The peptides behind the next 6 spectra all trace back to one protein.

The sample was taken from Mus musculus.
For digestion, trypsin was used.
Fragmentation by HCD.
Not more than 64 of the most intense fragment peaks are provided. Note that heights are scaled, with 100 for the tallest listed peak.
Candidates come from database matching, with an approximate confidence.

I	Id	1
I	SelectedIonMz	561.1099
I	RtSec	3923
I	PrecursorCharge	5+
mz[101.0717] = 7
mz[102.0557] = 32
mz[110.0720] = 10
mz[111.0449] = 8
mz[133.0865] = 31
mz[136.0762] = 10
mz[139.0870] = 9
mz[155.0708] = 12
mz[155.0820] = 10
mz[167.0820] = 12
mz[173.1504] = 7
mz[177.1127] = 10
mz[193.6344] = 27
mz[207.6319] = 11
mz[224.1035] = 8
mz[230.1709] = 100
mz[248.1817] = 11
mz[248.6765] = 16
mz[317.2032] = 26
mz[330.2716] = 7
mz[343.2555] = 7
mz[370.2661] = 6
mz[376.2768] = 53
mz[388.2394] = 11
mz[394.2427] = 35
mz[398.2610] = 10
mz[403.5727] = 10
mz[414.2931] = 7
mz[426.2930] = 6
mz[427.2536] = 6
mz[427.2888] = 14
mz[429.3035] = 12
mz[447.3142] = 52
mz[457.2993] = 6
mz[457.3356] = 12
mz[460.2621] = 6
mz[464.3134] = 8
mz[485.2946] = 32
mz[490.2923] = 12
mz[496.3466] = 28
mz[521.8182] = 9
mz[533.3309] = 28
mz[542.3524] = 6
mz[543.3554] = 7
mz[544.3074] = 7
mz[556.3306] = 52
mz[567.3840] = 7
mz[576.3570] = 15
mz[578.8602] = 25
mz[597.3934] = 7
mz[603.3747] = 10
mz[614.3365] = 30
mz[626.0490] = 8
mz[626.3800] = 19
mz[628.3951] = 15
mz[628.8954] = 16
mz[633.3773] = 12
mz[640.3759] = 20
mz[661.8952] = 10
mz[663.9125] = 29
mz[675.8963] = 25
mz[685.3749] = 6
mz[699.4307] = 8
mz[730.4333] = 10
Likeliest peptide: [+229.1629]-SPAEAK[+229.1629]S[+79.9663]PAAVK[+229.1629]S[+79.9663]PGEAK[+229.1629] - 99%
Peak assignments: intact tag = 230.1709, y1 = 376.2768, b7-H3PO4²⁺ = 556.3306, y2 = 447.3142, b3 = 485.2946, immonium E = 102.0557, b4 = 614.3365, y9-H3PO4²⁺ = 663.9125, b1 = 317.2032, b10-H3PO4²⁺ = 675.8963, y7-H3PO4²⁺ = 578.8602, b9-H3PO4²⁺ = 640.3759, y8-H3PO4²⁺ M+1 = 628.8954, y3 = 576.3570, y8-H3PO4²⁺ = 628.3951, y4 = 633.3773, y2-H2O = 429.3035, y5 = 730.4333, b6²⁺ = 521.8182, y10-H3PO4²⁺ = 699.4307, a3 = 457.2993, b5 = 685.3749

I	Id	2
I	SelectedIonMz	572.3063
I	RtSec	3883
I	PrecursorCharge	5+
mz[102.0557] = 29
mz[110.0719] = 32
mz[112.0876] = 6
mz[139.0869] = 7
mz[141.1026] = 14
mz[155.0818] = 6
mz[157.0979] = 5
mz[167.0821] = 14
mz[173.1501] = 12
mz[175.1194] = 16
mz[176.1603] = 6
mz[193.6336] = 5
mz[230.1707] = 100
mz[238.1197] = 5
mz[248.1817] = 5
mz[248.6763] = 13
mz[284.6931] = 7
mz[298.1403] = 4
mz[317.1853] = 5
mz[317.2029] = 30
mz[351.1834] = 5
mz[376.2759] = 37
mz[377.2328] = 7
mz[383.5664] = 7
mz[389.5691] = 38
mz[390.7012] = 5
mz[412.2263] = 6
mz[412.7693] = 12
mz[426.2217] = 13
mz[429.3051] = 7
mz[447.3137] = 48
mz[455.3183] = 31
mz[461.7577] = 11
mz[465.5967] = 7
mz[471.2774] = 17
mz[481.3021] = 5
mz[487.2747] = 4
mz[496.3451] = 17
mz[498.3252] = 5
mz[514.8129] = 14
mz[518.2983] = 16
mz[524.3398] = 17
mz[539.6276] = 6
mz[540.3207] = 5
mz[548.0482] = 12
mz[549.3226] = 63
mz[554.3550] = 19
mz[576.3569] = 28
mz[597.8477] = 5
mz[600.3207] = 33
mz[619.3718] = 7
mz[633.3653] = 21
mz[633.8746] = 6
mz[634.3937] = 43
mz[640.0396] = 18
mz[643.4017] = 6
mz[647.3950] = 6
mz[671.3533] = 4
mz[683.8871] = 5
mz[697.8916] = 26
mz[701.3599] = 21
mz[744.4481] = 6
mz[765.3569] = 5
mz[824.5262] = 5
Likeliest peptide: [+229.1629]-SPGEAK[+229.1629]S[+79.9663]PAEPK[+229.1629]S[+79.9663]PAEAK[+229.1629] - 99%
Peak assignments: intact tag = 230.1707, b7-H3PO4²⁺ = 549.3226, y2 = 447.3137, y8-H3PO4²⁺ = 634.3937, y1 = 376.2759, b4 = 600.3207, b1 = 317.2029, immonium E = 102.0557, y3 = 576.3569, b10-H3PO4²⁺ = 697.8916, b9-H3PO4²⁺ = 633.3653, b3 = 471.2774, b6²⁺ = 514.8129, y2-H2O = 429.3051, y4 = 647.3950, y5 = 744.4481, b8-H3PO4²⁺ = 597.8477, internal PAE = 298.1403, b5 = 671.3533

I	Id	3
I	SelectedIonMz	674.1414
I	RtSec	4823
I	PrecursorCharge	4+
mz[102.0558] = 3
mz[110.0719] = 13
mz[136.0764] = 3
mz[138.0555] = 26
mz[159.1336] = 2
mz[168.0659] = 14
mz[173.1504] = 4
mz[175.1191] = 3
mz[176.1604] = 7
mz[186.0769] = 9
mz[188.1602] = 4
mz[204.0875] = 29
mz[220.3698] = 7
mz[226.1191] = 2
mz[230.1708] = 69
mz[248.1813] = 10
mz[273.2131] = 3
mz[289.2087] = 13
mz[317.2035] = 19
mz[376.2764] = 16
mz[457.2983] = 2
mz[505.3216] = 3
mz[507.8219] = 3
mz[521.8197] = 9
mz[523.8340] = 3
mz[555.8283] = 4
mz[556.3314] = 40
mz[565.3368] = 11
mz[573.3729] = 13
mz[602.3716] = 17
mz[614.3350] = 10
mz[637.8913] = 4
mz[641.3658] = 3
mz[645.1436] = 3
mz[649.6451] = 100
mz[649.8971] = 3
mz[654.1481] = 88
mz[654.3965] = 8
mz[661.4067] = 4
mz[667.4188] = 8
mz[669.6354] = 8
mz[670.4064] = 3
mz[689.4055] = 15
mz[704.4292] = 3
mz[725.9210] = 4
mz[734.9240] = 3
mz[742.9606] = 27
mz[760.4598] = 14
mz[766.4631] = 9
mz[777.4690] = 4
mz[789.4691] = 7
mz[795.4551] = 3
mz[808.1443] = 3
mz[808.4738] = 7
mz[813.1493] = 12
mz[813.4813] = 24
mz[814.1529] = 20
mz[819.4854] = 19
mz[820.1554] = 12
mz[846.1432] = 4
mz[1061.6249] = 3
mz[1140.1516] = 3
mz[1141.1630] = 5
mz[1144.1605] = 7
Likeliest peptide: [+229.1629]-SPAEAK[+229.1629]S[+79.9663]PIEVK[+229.1629]SPEK[+229.1629] - 99%
Peak assignments: precursor-H3PO4⁴⁺ = 649.6451, intact tag = 230.1708, b7-H3PO4²⁺ = 556.3314, y9²⁺ = 742.9606, b1 = 317.2035, y3 = 602.3716, y1 = 376.2764, y4 = 689.4055, y6²⁺ = 573.3729, a1 = 289.2087, b4 = 614.3350, b6²⁺ = 521.8197, precursor-H2O⁴⁺ = 669.6354, y10-H3PO4²⁺ = 777.4690, y7²⁺ = 637.8913, b9-H3PO4²⁺ = 661.4067, b10-H3PO4²⁺ = 725.9210, y2 = 505.3216, immonium E = 102.0558, y5²⁺ = 523.8340, precursor-H3PO4⁴⁺ M+1 = 649.8971, a3 = 457.2983

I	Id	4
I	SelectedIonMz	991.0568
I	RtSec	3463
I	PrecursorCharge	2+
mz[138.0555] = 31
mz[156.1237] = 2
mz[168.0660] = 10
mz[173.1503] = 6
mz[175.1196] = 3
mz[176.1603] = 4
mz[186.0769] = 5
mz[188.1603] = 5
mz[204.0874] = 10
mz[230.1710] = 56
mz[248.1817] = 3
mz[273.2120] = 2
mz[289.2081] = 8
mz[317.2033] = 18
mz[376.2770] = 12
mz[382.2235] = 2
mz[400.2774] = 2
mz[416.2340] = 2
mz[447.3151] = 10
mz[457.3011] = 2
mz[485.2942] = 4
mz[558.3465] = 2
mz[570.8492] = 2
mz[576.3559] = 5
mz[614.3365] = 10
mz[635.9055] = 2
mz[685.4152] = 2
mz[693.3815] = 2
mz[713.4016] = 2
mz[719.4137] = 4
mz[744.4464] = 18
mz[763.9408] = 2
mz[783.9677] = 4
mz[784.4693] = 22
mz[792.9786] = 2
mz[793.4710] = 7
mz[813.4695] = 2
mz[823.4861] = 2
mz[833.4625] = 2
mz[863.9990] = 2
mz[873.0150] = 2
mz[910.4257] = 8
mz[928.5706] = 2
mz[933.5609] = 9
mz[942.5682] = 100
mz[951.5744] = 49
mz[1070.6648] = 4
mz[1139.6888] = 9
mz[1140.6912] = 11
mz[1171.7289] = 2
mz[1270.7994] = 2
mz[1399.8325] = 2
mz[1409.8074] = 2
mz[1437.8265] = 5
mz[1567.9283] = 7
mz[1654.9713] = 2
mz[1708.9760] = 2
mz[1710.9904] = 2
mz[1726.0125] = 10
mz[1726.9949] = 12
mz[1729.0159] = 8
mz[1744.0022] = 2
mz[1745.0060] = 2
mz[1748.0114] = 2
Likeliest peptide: [+229.1629]-SPAEVK[+229.1629]S[+79.9663]PAEAK[+229.1629] - 99%
Peak assignments: intact tag = 230.1710, b1 = 317.2033, y5 = 744.4464, y1 = 376.2770, b7-H3PO4 M+1 = 1140.6912, b4 = 614.3365, y2 = 447.3151, b7-H3PO4 = 1139.6888, a1 = 289.2081, y3 = 576.3559, b3 = 485.2942, y11-H3PO4²⁺ = 783.9677, b6 = 1070.6648, b5 = 713.4016, a3 = 457.3011, y6-H3PO4 = 813.4695, a5 = 685.4152, y3-H2O = 558.3465

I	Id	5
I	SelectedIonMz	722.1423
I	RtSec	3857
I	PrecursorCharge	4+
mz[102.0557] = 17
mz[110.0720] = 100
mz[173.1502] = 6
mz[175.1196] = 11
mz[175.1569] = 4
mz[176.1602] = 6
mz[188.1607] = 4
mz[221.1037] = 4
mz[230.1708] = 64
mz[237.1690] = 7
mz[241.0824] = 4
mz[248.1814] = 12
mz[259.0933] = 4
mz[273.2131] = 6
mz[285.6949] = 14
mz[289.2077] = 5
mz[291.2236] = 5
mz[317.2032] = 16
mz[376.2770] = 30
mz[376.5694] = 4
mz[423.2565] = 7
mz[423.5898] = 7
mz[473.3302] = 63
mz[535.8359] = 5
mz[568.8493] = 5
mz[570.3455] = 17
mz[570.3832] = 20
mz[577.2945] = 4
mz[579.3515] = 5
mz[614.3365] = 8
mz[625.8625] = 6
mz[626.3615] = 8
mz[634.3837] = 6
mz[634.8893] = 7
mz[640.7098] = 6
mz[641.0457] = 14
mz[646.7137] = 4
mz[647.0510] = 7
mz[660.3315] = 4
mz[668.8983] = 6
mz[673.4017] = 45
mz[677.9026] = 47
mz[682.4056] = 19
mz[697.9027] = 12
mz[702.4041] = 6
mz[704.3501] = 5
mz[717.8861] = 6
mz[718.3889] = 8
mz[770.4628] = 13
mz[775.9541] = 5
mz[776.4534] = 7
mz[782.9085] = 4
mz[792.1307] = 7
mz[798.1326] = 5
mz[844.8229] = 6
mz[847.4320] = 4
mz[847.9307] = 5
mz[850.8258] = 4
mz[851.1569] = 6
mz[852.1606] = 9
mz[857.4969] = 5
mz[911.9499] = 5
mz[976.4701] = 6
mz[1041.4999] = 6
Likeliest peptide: [+229.1629]-SPAEVK[+229.1629]S[+79.9663]PGEAK[+229.1629]S[+79.9663]PAEPK[+229.1629] - 99%
Peak assignments: intact tag = 230.1708, y2 = 473.3302, y1 = 376.2770, b7-H3PO4²⁺ = 570.3455, immonium E = 102.0557, b1 = 317.2032, y5 = 770.4628, b4 = 614.3365, y11-H3PO4²⁺ M+1 = 776.4534, y2²⁺ = 237.1690, precursor-NH3⁴⁺ = 717.8861, a1 = 289.2077, y11-H3PO4²⁺ = 775.9541, b6²⁺ = 535.8359

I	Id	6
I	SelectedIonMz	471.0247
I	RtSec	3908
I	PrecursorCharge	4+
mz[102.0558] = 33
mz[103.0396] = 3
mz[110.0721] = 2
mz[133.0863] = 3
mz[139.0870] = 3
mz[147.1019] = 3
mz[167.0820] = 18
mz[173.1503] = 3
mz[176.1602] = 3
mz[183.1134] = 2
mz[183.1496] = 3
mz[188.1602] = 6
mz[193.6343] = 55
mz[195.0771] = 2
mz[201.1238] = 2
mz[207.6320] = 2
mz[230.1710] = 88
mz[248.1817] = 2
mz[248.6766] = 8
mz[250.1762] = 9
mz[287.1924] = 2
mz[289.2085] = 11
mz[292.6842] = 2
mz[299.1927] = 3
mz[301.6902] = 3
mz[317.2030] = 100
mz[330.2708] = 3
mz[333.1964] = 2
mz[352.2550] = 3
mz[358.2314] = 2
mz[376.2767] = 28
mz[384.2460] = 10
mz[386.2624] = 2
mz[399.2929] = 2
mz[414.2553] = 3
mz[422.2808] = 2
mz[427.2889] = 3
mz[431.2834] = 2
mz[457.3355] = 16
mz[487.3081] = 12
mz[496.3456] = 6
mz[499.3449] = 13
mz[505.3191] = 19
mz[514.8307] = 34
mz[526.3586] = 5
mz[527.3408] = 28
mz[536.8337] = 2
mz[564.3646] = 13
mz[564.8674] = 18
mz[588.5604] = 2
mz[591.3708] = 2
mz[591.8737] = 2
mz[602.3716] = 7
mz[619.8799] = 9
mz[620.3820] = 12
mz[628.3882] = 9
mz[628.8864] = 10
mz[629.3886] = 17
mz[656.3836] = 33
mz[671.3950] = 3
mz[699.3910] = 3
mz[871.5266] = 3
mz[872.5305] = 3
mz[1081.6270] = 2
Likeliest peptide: [+229.1629]-SPIEVK[+229.1629]S[+79.9663]PEK[+229.1629] - 99%
Peak assignments: b1 = 317.2030, intact tag = 230.1710, y5-H3PO4²⁺ = 514.8307, immonium E = 102.0558, b4 = 656.3836, b3 = 527.3408, y1 = 376.2767, y2 = 505.3191, internal VK[+229.1629] = 457.3355, a3 = 499.3449, y6-H3PO4²⁺ = 564.3646, y2-H2O = 487.3081, a1 = 289.2085, y7-H3PO4²⁺ = 628.8864, a4 = 628.3882, y3 = 602.3716, b2 = 414.2553, y4-H3PO4 = 671.3950, y3²⁺ = 301.6902, b7-H3PO4²⁺ M+1 = 591.8737, a2 = 386.2624, y3-H2O²⁺ = 292.6842, b7-H3PO4²⁺ = 591.3708

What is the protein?
Neurofilament heavy polypeptide (Nefh, P19246).

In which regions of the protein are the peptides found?
SPAEVKSPGEAKSPAEPK (673-690), SPGEAKSPAEPKSPAEAK (679-696), SPAEVKSPAEAK (697-708), SPAEAKSPAAVKSPGEAK (727-744), SPAEAKSPIEVKSPEK (757-772), SPIEVKSPEK (763-772).

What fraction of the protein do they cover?
70 of its 1090 residues (6%).